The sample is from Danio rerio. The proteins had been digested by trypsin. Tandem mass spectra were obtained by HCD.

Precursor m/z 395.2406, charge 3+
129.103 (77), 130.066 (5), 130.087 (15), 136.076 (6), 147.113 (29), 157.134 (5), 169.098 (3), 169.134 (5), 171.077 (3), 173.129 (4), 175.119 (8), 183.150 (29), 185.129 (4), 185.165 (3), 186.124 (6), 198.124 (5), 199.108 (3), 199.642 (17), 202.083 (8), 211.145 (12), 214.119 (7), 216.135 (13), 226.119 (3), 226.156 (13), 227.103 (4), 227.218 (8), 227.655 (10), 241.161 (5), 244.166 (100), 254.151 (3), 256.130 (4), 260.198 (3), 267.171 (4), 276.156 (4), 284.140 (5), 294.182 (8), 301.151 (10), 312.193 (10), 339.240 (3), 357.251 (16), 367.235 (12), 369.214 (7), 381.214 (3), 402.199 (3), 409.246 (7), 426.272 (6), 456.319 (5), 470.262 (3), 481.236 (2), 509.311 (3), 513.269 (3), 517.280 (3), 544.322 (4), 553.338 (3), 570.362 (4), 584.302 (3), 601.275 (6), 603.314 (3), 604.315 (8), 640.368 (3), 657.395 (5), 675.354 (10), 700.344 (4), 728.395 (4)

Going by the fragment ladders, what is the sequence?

The precursor is at m/z 395.2406, its charge is 3+, and its neutral mass is 1182.700 Da.

The y series goes from the C-terminus, and its starting value is water plus a proton (19.018):
y1 147.113: +128.095 = K
y2 244.166: +97.053 = P
y3 357.251: +113.085 = L/I
y4 456.319: +99.068 = V
y5 570.362: +114.043 = N
y6 657.395: +87.033 = S
Intact peptide (MH+) less the final y ion: 526.31 = a gap of unknown composition

b series from the N-terminal end, starting value H+ (1.007):
b2 216.135: +215.128 = possibly K + S
b4 426.272: +210.137 = possibly L/I + P
b? 728.395: +302.123 = a gap of unknown composition

Joining the ladders at b 426.272 and y 657.395: 101.05 = T

Putting the steps together: (215.128 Da)(210.137 Da)TSNVLPK. This is not a full sequence. I and L are not distinguished.

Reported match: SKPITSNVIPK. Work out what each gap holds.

- SK: calculated 215.127, observed 215.128
- PI: calculated 210.137, observed 210.137
Calculated mass 1182.697 Da; observed 1182.700 Da.

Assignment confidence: near certain
Fragment matches:
mz,ion
129.103,y1-H2O
130.087,y1-NH3
147.113,y1
198.124,b2-H2O
199.108,b2-NH3
216.135,b2
226.156,y2-H2O
244.166,y2
294.182,PIT-H2O internal
301.151,SNV internal
312.193,PIT internal
339.240,y3-H2O
357.251,y3
402.199,TSNV internal
409.246,b4-NH3
426.272,b4
456.319,y4
509.311,b5-H2O
513.269,PITSN internal
553.338,y5-NH3
570.362,y5
640.368,y6-NH3
657.395,y6
728.395,b7